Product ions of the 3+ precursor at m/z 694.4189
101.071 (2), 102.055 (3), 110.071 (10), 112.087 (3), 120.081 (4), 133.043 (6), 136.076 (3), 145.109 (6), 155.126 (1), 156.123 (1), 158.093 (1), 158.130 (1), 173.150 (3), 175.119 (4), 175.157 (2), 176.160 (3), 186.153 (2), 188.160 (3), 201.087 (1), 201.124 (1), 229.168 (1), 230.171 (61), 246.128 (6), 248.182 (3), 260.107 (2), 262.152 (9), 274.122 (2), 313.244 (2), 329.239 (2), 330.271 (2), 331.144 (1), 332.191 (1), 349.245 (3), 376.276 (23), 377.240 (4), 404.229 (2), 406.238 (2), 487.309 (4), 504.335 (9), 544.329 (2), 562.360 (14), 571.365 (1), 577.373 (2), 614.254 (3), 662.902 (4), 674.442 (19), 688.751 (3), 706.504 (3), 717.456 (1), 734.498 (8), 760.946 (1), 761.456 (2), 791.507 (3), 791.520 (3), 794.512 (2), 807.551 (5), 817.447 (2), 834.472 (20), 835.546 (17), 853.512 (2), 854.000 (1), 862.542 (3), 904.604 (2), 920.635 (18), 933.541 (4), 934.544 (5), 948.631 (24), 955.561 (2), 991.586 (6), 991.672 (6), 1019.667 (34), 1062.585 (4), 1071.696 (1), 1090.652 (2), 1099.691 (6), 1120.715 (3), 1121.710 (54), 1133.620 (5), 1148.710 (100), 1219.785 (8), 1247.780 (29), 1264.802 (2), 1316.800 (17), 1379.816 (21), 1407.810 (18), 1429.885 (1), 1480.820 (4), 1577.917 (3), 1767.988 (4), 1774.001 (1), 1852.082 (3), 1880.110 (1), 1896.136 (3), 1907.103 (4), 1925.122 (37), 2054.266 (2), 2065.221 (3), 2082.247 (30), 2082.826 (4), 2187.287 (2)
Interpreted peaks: immonium Q at 101.071 | immonium E at 102.055 | immonium F at 120.081 | immonium C(cam) at 133.043 | AE internal at 201.087 | tag ion at 230.171 | C[+57.0215]L-CO internal at 246.128 | VC[+57.0215] internal at 260.107 | C[+57.0215]L internal at 274.122 | C[+57.0215]LG internal at 331.144 | a_1 at 349.245 | y_1 at 376.276 | b_1 at 377.240 | y_2-NH3 at 487.309 | y_2 at 504.335 | y_3-NH3 at 544.329 | y_4 at 674.442 | prec-NH3^3+ at 688.751 | a_2 at 706.504 | b_2 at 734.498 | b_9^2+ at 760.946 | a_3 at 807.551 | y_5-NH3 at 817.447 | y_5 at 834.472 | b_3 at 835.546 | a_4 at 920.635 | y_6 at 933.541 | b_4 at 948.631 | a_5 at 991.672 | b_5 at 1019.667 | y_7 at 1062.585 | a_6 at 1120.715 | y_8 at 1133.620 | b_6 at 1148.710 | a_7 at 1219.785 | b_7 at 1247.780 | a_8 at 1379.816 | b_8 at 1407.810 | b_10 at 1577.917
Putative IDs:
1. [+229.1629]-FK[+229.1629]TLAEVC[+57.0215]LGQK[+229.1629] [99%]
PTMs: a TMT 6/10/11-plex tag on the N-terminus, a TMT 6/10/11-plex tag on K2, carbamidomethylation on C8 and a TMT 6/10/11-plex tag on K12
Calculated monoisotopic mass: 2080.2323 Da
Precursor error: +1.2 ppm
Cleavages seen: 11 of 11
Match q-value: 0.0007
From protein: Desmoglein-2 (DSG2, Q14126)
Residues: 833-844

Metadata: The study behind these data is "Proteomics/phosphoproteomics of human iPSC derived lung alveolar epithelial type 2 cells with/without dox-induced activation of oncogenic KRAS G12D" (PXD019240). organism=Homo sapiens. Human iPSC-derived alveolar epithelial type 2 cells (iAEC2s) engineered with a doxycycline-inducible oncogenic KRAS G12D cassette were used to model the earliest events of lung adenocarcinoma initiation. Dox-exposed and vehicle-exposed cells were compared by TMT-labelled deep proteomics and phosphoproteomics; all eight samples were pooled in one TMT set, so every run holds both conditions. Digestion protease: trypsin. Acquired on Q Exactive HF-X. Fragments with a clear isotope pattern were recalculated as singly charged ions.